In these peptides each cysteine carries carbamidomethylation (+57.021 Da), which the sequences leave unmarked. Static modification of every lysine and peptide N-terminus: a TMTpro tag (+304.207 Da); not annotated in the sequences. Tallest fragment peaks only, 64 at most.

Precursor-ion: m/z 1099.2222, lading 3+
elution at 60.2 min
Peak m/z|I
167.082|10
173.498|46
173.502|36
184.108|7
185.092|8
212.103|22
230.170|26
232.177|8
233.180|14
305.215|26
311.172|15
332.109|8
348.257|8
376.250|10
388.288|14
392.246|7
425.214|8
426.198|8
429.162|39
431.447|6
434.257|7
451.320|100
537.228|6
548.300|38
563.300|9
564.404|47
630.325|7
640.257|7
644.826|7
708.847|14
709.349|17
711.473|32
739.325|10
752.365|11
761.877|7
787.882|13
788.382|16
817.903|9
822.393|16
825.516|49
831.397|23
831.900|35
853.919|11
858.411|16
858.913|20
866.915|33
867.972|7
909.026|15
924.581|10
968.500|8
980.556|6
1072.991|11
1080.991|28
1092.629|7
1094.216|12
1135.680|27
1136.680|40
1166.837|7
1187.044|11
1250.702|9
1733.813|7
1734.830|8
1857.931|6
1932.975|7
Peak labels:
y1: 451.320
y2: 564.404
y3: 711.473
y4: 825.516
y5: 924.581
y7: 1135.680
y8: 1250.702
b1: 376.250
b3: 548.300
b11^2: 708.847
b12^2: 752.365
b13^2: 787.882
b14^2: 831.397
b15^2: 866.915
b19^2: 1080.991
b14-H2O^2: 822.393
b15-NH3^2: 858.411
a1: 348.257
int. PS-H2O: 167.082
int. PN-CO: 184.108
int. PS: 185.092
int. PN: 212.103
int. PNV: 311.172
int. SED: 332.109
int. PNVN: 425.214
int. DPNV: 426.198
int. PSED: 429.162
int. PSEDPN: 640.257
cleaved tag: 305.215
b11^2 M+1: 709.349
b13^2 M+1: 788.382
b14^2 M+1: 831.900
b15-NH3^2 M+1: 858.913
Proposed sequence: AGDGRPCPTAESASAPSEDPNVNFLK
Posterior probability: 0.99
Monoisotopic mass: 3294.6436 Da
Mass error: +0.4 ppm
Backbone bonds with an ion: 14 of 25
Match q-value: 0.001
Taxon: Rattus norvegicus
Stretches of unproven order: G2-D3, G4-E11, P16-E18, P20-N21

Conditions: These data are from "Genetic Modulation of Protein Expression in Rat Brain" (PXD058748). organism=Rattus norvegicus. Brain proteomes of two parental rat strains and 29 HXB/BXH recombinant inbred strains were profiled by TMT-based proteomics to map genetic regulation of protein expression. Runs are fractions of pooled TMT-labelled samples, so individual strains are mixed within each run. Experimental condition: material: whole brain. The protease used was trypsin. The measurements used Orbitrap Fusion as the mass spectrometer and HCD for fragmentation.